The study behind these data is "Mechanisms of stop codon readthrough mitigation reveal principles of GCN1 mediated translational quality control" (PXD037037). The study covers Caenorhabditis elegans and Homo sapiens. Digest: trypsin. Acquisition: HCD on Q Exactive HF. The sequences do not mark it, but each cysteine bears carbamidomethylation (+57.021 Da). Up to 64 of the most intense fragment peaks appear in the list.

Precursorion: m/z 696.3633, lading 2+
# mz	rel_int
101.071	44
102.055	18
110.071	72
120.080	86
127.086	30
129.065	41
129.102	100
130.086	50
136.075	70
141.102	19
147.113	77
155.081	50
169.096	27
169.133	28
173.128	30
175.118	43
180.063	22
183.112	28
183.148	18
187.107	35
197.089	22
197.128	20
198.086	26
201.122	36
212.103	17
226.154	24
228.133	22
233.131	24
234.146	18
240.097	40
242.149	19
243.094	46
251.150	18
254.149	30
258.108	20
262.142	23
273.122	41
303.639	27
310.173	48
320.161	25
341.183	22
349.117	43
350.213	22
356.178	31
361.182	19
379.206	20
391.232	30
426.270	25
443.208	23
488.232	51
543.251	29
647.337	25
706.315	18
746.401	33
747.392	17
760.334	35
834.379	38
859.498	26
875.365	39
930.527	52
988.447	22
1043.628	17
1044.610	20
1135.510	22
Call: NSM(+15.99)IALVDNLASK
Match probability: 99%
Formula: C58H102N16O21S
Monoisotopic mass: 1390.7126 Da
Mass error: -0.4 ppm
Backbone bonds with an ion: 7 of 12
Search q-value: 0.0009
Protein: Unconventional myosin-Id (MYO1D, O94832)
Organism: Homo sapiens
Peak assignments: 147.11: y1 | 234.15: y2 | 647.34: y6 | 746.40: y7 | 859.50: y8 | 930.53: y9 | 1043.63: y10 | 349.12: b3 | 129.10: y1-H2O | 130.09: y1-NH3